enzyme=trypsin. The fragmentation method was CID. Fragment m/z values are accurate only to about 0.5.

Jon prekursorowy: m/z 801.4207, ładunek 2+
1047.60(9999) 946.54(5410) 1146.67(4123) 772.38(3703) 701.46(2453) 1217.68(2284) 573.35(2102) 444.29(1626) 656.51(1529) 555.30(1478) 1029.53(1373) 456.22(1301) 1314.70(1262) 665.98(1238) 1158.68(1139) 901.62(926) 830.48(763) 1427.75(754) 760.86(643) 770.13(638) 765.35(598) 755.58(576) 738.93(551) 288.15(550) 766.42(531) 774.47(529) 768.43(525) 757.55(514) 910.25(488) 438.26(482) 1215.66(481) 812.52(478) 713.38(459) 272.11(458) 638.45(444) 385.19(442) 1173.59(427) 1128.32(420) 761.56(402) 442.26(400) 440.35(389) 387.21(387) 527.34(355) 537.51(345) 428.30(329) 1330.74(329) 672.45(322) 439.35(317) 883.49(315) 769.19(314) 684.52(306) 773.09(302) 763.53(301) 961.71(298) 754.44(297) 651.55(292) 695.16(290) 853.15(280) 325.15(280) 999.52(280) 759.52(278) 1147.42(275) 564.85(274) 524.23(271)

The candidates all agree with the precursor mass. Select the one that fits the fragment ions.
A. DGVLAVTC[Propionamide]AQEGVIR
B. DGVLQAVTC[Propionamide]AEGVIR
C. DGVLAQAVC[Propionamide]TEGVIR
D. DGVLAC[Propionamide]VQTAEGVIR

DGVLAVTC[Propionamide]AQEGVIR, listed as A. Looking at matched b and y ions, we get 25 for A, 14 for B, 17 for C and 16 for D.

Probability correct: 90%
Annotation: 272.11 is b3, 288.15 is y2, 385.19 is b4, 428.30 is a5, 438.26 is b5-H2O, 444.29 is y4, 456.22 is b5, 527.34 is a6, 555.30 is b6, 573.35 is y5, 638.45 is b7-H2O, 656.51 is b7, 665.98 is y12^2, 701.46 is y6, 754.44 is y7-H2O, 772.38 is y7, 812.52 is b8-H2O, 830.48 is b8, 883.49 is b9-H2O, 901.62 is b9, 946.54 is y8, 1029.53 is b10, 1047.60 is y9, 1146.67 is y10, 1158.68 is b11, 1215.66 is b12, 1217.68 is y11, 1314.70 is b13, 1330.74 is y12, 1427.75 is b14